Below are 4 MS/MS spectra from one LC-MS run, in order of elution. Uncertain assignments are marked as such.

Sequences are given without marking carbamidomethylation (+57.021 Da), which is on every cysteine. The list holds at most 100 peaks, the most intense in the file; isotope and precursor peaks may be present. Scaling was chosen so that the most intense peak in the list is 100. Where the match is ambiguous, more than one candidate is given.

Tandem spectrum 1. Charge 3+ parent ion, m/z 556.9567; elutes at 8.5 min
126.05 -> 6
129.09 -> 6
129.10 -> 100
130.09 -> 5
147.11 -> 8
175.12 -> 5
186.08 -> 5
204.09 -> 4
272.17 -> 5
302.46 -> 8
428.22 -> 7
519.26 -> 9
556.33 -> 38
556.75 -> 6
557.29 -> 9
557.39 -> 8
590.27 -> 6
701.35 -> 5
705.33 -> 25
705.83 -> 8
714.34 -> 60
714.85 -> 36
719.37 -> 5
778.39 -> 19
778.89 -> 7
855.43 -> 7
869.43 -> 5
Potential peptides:
1. LKESNEIHKDEQAK (fairly confident, 90%)
Mods: none; Matched intensity: 65%; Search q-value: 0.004
What each peak is:
129.10	y1-18
130.09	y1-17
147.11	y1
428.22	y7^2+
519.26	y13^3+
590.27	y5
701.35	b6
705.33	y12-18^2+
705.83	y12-18^2+ 13C
714.34	y12^2+
778.39	y13^2+
778.89	y13^2+ 13C
855.43	y7

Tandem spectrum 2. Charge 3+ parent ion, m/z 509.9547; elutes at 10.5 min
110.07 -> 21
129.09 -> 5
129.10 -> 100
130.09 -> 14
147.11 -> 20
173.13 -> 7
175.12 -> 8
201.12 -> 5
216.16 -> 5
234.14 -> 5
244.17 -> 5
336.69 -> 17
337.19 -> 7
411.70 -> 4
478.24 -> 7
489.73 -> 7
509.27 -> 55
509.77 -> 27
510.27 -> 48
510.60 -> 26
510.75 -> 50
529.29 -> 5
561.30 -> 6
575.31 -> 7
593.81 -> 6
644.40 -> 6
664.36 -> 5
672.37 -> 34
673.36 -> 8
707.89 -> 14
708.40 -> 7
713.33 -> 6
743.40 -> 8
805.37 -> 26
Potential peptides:
1. LSAAKAEGKPSAGAAAK (fairly confident, 90%)
Mods: none; Matched intensity: 43%; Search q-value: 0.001; Protein's organism: Nasonia vitripennis
What each peak is:
129.10	y1-18
130.09	y1-17
147.11	y1
173.13	a2
201.12	b2
244.17	a3
336.69	y8^2+
337.19	y8^2+ 13C
529.29	y12^2+
575.31	y7
664.36	y15^2+
672.37	y8
707.89	y16^2+
708.40	y16^2+ 13C

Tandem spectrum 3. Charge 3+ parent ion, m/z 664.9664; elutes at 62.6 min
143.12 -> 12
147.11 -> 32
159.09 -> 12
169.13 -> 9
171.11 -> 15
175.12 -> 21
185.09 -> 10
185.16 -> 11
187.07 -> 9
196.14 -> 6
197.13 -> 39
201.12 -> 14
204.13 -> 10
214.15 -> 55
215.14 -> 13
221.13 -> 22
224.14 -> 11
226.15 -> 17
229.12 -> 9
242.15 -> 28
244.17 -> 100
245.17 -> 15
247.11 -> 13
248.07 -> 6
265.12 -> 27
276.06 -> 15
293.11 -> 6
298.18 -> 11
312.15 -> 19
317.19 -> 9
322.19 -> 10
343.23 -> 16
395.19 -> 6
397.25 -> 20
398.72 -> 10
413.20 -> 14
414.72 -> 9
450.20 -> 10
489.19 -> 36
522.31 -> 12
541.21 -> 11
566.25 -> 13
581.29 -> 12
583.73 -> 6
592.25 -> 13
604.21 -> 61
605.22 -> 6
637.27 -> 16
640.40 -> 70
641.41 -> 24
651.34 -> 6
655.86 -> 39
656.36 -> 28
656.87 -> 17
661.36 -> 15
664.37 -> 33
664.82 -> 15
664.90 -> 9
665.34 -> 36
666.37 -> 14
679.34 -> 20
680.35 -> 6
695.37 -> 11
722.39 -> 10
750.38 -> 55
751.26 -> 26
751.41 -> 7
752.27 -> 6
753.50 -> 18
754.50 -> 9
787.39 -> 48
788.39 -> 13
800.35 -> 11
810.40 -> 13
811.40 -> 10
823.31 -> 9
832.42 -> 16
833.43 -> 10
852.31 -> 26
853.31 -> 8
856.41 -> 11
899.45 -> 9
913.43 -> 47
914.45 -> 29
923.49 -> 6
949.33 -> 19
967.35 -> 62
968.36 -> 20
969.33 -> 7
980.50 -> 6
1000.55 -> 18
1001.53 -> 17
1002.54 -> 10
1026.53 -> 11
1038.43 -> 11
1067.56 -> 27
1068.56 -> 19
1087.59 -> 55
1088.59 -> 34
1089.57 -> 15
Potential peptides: unknown

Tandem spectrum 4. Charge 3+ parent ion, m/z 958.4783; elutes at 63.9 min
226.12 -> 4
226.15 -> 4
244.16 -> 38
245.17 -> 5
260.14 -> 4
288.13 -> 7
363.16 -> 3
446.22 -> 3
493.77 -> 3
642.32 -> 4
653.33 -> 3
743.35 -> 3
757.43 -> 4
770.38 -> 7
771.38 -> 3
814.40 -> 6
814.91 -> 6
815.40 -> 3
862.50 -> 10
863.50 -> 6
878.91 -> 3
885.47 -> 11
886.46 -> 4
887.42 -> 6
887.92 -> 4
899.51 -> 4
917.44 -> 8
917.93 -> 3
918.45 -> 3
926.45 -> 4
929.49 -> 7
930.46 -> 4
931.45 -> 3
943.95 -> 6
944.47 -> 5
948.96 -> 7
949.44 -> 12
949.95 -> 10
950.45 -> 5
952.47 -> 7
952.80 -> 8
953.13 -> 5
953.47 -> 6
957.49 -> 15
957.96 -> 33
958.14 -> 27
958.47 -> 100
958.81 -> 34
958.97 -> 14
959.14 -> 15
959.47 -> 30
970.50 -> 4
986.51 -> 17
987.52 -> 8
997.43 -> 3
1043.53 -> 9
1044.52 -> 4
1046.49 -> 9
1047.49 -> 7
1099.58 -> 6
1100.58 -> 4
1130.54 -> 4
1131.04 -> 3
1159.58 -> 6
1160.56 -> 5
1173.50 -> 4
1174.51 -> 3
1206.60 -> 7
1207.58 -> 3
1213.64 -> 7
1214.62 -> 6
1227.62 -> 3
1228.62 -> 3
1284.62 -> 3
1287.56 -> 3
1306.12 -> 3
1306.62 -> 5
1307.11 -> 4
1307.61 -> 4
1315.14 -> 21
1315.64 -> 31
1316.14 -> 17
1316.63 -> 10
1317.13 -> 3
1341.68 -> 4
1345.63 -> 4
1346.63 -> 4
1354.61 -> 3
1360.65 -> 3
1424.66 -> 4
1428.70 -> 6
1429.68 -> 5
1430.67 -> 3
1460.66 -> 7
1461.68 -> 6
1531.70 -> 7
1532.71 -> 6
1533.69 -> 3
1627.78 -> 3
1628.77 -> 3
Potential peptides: unidentified
Some peaks fit a peptide that may have been co-isolated: QAYEAM(ox)YGTPLEEELR, 2+, precursor 958.44. Ions: b3 363.16, y7 885.47, y8 986.51, y9 1043.53, y10 1206.60

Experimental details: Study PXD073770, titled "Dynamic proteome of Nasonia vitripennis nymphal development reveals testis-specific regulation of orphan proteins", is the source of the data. The sample comes from Nasonia vitripennis. For digestion, trypsin was used. The mass spectrometer used for acquisition was Q Exactive HF.